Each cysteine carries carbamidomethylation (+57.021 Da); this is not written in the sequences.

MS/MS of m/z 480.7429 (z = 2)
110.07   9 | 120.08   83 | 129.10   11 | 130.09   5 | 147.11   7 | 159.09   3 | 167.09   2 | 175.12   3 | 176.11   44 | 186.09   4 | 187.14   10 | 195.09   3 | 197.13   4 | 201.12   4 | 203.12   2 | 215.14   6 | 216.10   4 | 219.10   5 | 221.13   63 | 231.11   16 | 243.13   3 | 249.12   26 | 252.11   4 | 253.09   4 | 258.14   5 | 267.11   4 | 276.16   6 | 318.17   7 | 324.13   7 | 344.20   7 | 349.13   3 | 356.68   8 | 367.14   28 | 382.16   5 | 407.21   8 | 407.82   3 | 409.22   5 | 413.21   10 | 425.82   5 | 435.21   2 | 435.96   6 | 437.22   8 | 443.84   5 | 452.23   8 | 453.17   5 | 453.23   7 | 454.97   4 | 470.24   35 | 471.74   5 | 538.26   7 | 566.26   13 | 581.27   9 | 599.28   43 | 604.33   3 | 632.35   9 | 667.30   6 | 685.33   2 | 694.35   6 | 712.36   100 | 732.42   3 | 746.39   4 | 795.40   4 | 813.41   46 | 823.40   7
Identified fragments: y1 147.11 | y2 276.16 | y3 413.21 | y4 470.24 | y5 599.28 | y6 712.36 | y6^2 356.68 | y7 813.41 | y7^2 407.21 | b2 249.12 | b6 685.33 | y1-H2O 129.10 | y1-NH3 130.09 | y2-H2O 258.14 | y4-H2O 452.23 | y5-H2O 581.27 | y6-H2O 694.35 | y7-H2O 795.40 | b2-H2O 231.11 | b3-H2O 344.20 | a2 221.13 | parent-H2O^2 471.74 | GH-CO internal 167.09 | TL-CO internal 187.14 | GH internal 195.09 | TL-H2O internal 197.13 | TL internal 215.14 | LE internal 243.13 | HE internal 267.11 | EGH internal 324.13 | LEGH internal 437.22 | EGHE internal 453.17 | imm H 110.07 | imm F 120.08
Interpretation: FTLEGHEK
Match probability: 99%
Other possibilities: none
Chemical formula: C43H65N11O14; Theoretical neutral mass: 959.4712 Da; Explained intensity: 73%; Cleavages seen: 7 of 7; From protein: Coatomer subunit beta' (COPB2, P35606); Observed mass: 959.471 Da; Stretches of unproven order: none

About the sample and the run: Source species: Homo sapiens. Fragmentation method: HCD.